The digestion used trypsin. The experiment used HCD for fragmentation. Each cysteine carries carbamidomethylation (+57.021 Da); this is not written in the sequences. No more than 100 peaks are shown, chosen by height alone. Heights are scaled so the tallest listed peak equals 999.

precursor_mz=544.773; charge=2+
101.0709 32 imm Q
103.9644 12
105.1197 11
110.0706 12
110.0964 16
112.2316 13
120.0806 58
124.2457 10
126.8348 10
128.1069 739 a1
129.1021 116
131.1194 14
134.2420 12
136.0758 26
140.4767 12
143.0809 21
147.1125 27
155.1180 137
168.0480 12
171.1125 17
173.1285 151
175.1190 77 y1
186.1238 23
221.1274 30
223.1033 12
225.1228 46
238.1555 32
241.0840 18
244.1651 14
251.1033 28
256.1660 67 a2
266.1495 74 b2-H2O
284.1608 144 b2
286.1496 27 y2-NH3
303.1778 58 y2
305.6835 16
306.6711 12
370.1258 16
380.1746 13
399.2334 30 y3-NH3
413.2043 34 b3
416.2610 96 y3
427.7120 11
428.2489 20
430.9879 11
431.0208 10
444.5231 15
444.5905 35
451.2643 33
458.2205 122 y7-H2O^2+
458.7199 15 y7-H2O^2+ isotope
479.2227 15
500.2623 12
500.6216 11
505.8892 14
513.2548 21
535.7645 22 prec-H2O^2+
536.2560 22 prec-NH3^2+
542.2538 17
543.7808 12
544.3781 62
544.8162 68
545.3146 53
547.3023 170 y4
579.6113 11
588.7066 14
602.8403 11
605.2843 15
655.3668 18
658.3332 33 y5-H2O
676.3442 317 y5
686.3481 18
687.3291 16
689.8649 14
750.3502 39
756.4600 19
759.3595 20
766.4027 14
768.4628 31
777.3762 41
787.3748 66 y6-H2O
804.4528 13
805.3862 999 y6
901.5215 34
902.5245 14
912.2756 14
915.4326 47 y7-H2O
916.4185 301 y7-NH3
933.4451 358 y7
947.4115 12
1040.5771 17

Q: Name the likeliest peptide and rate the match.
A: (+42.01)-LQEEMLQR - 99%

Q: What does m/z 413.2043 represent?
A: For m/z 413.2043, the assignment is b3: the first 3 residues (LQE), charge 1+.

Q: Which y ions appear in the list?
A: y1, y2, y3, y4, y5, y6 and y7.

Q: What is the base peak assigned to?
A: mz=805.3862; ion=y6; description=the last 6 residues (EEMLQR), charge 1+

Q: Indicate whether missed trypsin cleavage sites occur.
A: Zero.